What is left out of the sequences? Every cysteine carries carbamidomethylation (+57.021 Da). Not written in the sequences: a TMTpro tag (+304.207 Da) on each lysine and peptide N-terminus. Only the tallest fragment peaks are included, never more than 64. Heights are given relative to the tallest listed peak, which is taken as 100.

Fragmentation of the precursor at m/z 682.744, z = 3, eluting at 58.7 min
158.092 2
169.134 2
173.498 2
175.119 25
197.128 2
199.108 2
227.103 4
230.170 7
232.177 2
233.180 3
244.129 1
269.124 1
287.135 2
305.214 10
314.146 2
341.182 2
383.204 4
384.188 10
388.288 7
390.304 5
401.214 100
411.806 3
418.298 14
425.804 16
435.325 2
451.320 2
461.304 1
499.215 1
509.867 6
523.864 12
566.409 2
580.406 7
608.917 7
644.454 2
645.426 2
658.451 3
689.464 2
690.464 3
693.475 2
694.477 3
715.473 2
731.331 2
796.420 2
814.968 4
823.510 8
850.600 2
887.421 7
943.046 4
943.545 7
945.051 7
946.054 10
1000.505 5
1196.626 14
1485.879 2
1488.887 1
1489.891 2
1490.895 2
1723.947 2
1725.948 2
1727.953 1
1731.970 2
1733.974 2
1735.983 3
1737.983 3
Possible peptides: {"LKPVIGVNTDPER": "99%"}
PTMs: only the fixed ones; Theoretical neutral mass: 2045.2130 Da; Bonds covered: 9 of 12; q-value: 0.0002; Organism: Rattus norvegicus; Observed mass: 2045.210 Da; Order not shown by the fragments: P3-V4, T9-D10, P11-E12
Interpreted peaks:
- 158.09: y1-NH3
- 169.13: int. PV-CO
- 175.12: y1
- 197.13: int. PV
- 199.11: int. PE-CO
- 227.10: int. PE
- 287.14: y2-NH3
- 305.21: intact tag
- 383.20: y3-H2O
- 384.19: y3-NH3
- 390.30: a1
- 401.21: y3
- 418.30: b1
- 425.80: b2 2+
- 499.22: y4-NH3
- 523.86: b4 2+
- 580.41: b5 2+
- 608.92: b6 2+
- 658.45: b7 2+
- 715.47: b8 2+
- 731.33: y6
- 814.97: y12 2+
- 823.51: b10 2+
- 850.60: b2
- 887.42: y8
- 1000.51: y9
- 1196.63: y11

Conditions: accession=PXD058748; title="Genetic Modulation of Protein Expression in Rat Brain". Taxonomy: Rattus norvegicus. Experimental condition: material: whole brain. The proteins were cleaved with trypsin. Mass spectrometer Orbitrap Fusion, fragmentation HCD.